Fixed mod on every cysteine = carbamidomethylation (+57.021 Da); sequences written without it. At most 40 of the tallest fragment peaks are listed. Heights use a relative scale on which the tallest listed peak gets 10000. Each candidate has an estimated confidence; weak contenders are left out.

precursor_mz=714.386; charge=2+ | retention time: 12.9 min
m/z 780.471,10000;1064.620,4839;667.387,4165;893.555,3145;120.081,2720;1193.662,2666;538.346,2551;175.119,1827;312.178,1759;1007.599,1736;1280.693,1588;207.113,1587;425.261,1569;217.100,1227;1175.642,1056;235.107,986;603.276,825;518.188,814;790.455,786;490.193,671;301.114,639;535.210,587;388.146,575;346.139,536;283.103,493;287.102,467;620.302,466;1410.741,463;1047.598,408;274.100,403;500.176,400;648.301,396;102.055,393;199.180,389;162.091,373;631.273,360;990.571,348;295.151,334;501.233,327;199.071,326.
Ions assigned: y_6 = 780.47 | y_9 = 1064.62 | y_5 = 667.39 | y_7 = 893.56 | F immonium = 120.08 | y_10 = 1193.66 | y_4 = 538.35 | y_1 = 175.12 | y_2 = 312.18 | y_8 = 1007.60 | y_11 = 1280.69 | a_2 = 207.11 | y_3 = 425.26 | b_2-H2O = 217.10 | y_10-H2O = 1175.64 | b_2 = 235.11 | b_5-NH3 = 518.19 | EGN internal = 301.11 | b_5 = 535.21 | SEGN internal = 388.15 | b_3-H2O = 346.14 | EGN-H2O internal = 283.10 | a_6 = 620.30 | y_9-NH3 = 1047.60 | b_6 = 648.30 | E immonium = 102.06 | b_6-NH3 = 631.27 | y_8-NH3 = 990.57 | y_2-NH3 = 295.15
Peptide call: FSEGNILELLHR
Match probability: 0.99
Calculated mass: 1426.7569 Da
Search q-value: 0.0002

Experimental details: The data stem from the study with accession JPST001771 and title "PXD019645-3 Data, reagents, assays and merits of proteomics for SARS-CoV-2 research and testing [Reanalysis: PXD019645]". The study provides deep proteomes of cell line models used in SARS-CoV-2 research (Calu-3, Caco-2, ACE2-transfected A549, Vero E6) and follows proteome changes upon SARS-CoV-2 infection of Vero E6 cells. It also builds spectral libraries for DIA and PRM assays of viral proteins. Experimental condition: material: cells. Digestion enzyme: trypsin. Spectra from Orbitrap Fusion Lumos.